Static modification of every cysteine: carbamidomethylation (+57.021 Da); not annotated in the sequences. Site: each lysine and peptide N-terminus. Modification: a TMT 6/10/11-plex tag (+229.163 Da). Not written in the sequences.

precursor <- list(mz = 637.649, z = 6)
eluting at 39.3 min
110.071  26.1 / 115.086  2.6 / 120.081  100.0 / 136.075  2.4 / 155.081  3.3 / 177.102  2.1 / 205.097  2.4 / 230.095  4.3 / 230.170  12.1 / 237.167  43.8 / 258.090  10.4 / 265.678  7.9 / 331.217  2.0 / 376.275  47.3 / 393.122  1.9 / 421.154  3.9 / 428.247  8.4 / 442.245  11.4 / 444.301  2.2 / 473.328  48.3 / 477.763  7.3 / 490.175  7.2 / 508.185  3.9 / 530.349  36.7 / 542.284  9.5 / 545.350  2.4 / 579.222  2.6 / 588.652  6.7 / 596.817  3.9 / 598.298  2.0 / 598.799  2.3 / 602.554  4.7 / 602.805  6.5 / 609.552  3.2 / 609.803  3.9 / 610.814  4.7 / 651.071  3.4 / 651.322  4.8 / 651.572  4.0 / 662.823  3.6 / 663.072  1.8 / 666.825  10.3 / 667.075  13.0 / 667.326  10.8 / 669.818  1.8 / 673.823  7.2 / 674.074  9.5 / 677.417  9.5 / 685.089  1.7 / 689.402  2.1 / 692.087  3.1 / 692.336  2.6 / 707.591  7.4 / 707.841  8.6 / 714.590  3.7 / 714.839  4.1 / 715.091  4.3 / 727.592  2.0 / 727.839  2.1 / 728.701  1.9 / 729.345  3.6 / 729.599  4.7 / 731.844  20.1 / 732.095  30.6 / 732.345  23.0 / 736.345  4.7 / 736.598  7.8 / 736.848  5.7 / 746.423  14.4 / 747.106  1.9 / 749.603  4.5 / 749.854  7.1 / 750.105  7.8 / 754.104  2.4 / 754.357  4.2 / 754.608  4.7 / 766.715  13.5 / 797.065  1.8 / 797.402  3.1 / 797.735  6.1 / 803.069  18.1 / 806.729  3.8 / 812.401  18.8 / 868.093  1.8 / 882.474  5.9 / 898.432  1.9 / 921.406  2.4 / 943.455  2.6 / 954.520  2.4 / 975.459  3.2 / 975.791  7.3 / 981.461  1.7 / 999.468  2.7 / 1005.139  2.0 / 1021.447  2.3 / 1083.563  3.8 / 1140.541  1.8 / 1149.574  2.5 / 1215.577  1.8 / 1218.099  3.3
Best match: TLTSGGHAEHEGKPYCNHPCYSAMFGPK [firm]
Calculated monoisotopic mass: 3819.8528 Da | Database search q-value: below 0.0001 | Measured neutral mass: 3819.850 Da | Order not fixed by the main ion series: S4-G5, E11-K13, P14-C16, P19-S22
Peak annotations: y1 at 376.275, y2 at 473.328, y2++ at 237.167, y3 at 530.349, y3++ at 265.678, y4 at 677.417, b1 at 331.217, b2 at 444.301, b3 at 545.350, b5 at 689.402, b6 at 746.423, b7++ at 442.245, b8 at 954.520, b8++ at 477.763, b9 at 1083.563, b9++ at 542.284, b10++ at 610.814, b13++ at 882.474, b13+++ at 588.652, b16+++ at 728.701, b17++ at 1149.574, b17+++ at 766.715, b18++ at 1218.099, b18+++ at 812.401, b22+++ at 981.461, b23+++ at 1005.139, int. GP at 155.081, int. FG-CO at 177.102, int. FG at 205.097, int. PC-CO at 230.095, int. PC at 258.090, int. PYC at 421.154, int. PCYS at 508.185, int. PCYSA at 579.222, immonium H at 110.071, immonium F at 120.081, immonium Y at 136.075, whole tag at 230.170

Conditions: The sample was prepared from Mus musculus. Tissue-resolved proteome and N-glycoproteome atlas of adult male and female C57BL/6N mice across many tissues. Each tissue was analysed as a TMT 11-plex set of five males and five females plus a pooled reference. The sample: strain: C57BL/6N; sex: male and female mixed in TMT set. The protein sample was treated with trypsin for digestion. MS/MS on Orbitrap Exploris 240, fragmentation by HCD.